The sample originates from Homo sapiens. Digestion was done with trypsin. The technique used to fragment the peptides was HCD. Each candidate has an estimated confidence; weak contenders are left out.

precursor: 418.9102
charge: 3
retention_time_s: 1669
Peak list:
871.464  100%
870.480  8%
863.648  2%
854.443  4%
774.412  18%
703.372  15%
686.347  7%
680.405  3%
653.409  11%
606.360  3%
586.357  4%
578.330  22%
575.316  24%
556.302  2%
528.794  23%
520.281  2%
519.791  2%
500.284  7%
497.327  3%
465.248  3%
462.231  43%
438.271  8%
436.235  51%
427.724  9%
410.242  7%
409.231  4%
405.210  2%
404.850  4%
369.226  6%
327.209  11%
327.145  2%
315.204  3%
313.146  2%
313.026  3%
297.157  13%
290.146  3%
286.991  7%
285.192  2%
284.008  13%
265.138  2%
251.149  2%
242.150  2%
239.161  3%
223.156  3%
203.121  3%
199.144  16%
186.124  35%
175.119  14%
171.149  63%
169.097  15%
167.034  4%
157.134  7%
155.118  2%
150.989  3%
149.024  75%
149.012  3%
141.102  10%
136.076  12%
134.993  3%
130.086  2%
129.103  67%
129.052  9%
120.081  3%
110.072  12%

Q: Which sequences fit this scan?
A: VVGKPAQLGTQ(deam)R
ID confidence: 0.99

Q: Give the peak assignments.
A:
* 141.102 = internal PA-CO
* 169.097 = internal PA
* 171.149 = a2+
* 175.119 = y1+
* 186.124 = internal GK
* 199.144 = b2+
* 242.150 = internal QL
* 285.192 = internal VGK
* 297.157 = internal PAQ
* 405.210 = y3+
* 410.242 = internal PAQL
* 427.724 = y8-NH3++
* 436.235 = y8++
* 462.231 = y4+
* 500.284 = y9++
* 519.791 = y10-H2O++
* 520.281 = y10-NH3++
* 528.794 = y10++
* 575.316 = y5+
* 578.330 = y11++
* 680.405 = b7+
* 686.347 = y6-NH3+
* 703.372 = y6+
* 774.412 = y7+
* 854.443 = y8-NH3+
* 871.464 = y8+

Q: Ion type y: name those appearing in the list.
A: y1, y3, y4, y5, y6, y7, y8, y9, y10 and y11.

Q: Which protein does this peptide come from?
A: 182 kDa tankyrase-1-binding protein (TNKS1BP1, Q9C0C2), residues 824 to 835.

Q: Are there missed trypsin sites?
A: It has none.

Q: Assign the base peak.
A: The signal at m/z 871.464 is annotated y8+: the last 8 residues (PAQLGTQR), charge 1+.